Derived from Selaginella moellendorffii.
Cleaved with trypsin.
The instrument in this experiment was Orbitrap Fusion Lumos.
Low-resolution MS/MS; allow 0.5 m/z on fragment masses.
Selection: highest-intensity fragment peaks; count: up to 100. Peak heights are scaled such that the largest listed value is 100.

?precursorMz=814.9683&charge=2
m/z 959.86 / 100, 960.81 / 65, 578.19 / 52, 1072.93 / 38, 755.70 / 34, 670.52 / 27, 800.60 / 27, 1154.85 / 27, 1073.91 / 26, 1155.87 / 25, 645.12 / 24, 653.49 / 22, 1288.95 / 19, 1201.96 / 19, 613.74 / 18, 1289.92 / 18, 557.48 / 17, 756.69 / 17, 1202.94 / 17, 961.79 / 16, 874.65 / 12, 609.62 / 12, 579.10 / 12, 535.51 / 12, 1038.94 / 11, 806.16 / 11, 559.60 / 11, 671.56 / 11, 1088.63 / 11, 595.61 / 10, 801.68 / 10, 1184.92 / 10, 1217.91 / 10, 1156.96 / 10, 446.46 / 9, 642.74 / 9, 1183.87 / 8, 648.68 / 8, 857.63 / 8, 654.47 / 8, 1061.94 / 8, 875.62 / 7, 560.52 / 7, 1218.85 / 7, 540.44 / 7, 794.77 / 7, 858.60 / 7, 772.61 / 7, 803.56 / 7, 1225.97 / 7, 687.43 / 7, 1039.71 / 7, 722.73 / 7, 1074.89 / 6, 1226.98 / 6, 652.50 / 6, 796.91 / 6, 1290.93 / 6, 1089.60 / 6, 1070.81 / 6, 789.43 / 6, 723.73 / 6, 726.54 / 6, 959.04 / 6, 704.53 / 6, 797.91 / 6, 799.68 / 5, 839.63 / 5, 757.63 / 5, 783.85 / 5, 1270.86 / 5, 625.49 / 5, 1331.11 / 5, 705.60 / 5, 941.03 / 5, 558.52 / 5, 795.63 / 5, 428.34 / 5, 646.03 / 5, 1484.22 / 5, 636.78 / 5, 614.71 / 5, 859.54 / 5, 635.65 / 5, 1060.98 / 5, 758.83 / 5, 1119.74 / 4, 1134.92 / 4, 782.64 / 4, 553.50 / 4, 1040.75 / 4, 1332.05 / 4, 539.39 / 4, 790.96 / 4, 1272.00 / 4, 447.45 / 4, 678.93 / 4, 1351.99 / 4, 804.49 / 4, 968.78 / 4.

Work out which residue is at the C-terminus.
Lysine, written K.

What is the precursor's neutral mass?
1627.922 Da [(m/z − 1.00728) × 2].

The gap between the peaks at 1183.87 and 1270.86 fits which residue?
The difference is 86.99, which corresponds to serine (S), residue mass 87.03.

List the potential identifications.
  IANEEIFGPVLSVLK	99%

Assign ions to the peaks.
- b4, 428.34
- y4, 446.46
- b5-18, 539.39
- b5-17, 540.44
- b5, 557.48
- b5+i, 558.52
- y5, 559.60
- b6-18, 652.50
- b6-17, 653.49
- b6-17+i, 654.47
- b6, 670.52
- b6+i, 671.56
- y7, 755.70
- y7+i, 756.69
- y8-18, 794.77
- b7-18, 799.68
- b7-17, 800.60
- b7-17+i, 801.68
- parent-18(2+), 806.16
- b8-17, 857.63
- b8, 874.65
- b8+i, 875.62
- y9, 959.86
- y9+i, 960.81
- b10, 1070.81
- y10, 1072.93
- y10+i, 1073.91
- b11, 1183.87
- y11-17, 1184.92
- y11, 1201.96
- y11+i, 1202.94
- b12, 1270.86
- b12+i, 1272.00
- b13-18, 1351.99

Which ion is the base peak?
m/z 959.86 represents y9, namely the last 9 residues (FGPVLSVLK), charge 1+.

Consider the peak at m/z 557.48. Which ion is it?
m/z 557.48 is identified as b5, representing the first 5 residues (IANEE), charge 1+.